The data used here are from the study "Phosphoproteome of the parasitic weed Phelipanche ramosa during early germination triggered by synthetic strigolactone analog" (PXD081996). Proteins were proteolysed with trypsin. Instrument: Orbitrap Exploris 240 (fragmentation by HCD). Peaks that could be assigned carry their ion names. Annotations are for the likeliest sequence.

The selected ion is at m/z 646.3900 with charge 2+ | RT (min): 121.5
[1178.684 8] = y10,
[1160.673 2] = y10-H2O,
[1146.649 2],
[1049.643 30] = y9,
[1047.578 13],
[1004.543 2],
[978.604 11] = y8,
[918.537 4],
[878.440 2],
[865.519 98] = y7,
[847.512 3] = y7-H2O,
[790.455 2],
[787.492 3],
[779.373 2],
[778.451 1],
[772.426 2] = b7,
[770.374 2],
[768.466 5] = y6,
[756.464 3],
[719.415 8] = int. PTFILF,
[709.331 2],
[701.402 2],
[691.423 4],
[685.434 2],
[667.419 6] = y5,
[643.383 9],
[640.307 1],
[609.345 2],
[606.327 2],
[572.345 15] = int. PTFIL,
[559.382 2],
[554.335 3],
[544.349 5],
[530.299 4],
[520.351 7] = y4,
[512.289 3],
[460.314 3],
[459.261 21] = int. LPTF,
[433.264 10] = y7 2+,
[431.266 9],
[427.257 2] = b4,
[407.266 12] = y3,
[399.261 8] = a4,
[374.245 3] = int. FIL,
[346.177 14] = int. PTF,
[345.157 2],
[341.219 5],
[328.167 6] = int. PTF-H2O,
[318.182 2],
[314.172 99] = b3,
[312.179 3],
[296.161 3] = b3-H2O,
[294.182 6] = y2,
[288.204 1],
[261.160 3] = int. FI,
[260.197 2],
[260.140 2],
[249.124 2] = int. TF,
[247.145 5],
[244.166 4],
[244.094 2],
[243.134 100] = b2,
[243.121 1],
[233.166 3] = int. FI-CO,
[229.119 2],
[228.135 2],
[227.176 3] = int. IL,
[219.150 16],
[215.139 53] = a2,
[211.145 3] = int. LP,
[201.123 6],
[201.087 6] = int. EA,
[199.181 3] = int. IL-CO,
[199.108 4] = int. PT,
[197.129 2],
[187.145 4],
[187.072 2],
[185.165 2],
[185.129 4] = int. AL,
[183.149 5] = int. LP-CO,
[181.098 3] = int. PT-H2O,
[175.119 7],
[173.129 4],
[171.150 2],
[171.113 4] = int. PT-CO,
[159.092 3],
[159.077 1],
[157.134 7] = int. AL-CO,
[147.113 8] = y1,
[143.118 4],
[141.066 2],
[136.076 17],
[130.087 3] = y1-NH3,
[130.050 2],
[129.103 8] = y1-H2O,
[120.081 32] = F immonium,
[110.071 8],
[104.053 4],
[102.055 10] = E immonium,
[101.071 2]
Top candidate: IEALPTFILFK (about even); alternatively IEALPTFIIFK (about even)
I/L variants: identical fragment masses.
Observed mass: 1290.765 Da